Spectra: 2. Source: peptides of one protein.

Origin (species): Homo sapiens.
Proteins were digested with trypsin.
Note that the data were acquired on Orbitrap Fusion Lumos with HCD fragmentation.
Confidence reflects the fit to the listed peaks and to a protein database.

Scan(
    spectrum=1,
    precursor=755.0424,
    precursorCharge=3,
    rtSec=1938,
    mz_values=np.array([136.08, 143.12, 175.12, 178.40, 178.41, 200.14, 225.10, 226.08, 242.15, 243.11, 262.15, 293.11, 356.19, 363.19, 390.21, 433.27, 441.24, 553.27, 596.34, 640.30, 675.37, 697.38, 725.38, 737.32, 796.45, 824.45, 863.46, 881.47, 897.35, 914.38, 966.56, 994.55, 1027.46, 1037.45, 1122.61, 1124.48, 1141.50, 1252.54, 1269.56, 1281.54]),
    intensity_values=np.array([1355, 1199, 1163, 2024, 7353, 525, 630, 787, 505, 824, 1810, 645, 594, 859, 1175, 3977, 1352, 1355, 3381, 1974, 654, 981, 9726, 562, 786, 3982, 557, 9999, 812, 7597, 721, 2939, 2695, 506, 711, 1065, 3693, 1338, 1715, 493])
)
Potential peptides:
1. (+304.21)-QYEVGLQNLC(+57.02)NSYQSR [0.99]
Assigned peaks: Imm-Y at 136.08, y1 at 175.12, int(LQ) at 242.15, int(QN) at 243.11, y2 at 262.15, int(YE) at 293.11, int(LQN) at 356.19, y3 at 390.21, b1 at 433.27, y4 at 553.27, b2 at 596.34, y5 at 640.30, a3 at 697.38, b3 at 725.38, y6-NH3 at 737.32, a4 at 796.45, b4 at 824.45, b5-H2O at 863.46, b5 at 881.47, y7-NH3 at 897.35, y7 at 914.38, a6 at 966.56, b6 at 994.55, y8 at 1027.46, b7 at 1122.61, y9-NH3 at 1124.48, y9 at 1141.50, y10-NH3 at 1252.54, y10 at 1269.56

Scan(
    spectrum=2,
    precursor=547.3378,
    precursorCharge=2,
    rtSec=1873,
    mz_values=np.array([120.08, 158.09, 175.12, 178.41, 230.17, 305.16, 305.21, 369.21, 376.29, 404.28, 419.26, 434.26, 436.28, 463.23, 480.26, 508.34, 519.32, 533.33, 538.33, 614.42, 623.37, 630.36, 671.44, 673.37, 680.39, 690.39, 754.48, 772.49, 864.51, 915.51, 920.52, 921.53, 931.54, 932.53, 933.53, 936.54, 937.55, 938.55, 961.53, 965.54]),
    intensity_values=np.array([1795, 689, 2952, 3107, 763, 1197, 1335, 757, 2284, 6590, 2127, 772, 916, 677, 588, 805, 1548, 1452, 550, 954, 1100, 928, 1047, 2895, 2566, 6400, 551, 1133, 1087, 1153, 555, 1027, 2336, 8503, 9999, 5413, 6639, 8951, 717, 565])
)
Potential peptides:
1. (+304.21)-VPLGTFR [0.98]
Assigned peaks: Imm-F at 120.08, y1-NH3 at 158.09, y1 at 175.12, y2-NH3 at 305.16, whole tag at 305.21, int(PLGT) at 369.21, a1 at 376.29, b1 at 404.28, y4-NH3 at 463.23, y4 at 480.26, precursor-H2O++ at 538.33, b3 at 614.42, b4 at 671.44, y6-NH3 at 673.37, y6 at 690.39, b5-H2O at 754.48, b5 at 772.49

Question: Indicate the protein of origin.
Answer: ATPase MORC2 (MORC2, Q9Y6X9).

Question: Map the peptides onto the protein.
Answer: VPLGTFR (545-551), QYEVGLQNLCNSYQSR (953-968).

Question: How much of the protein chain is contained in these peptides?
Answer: They account for 23 of the protein's 1032 residues (2%).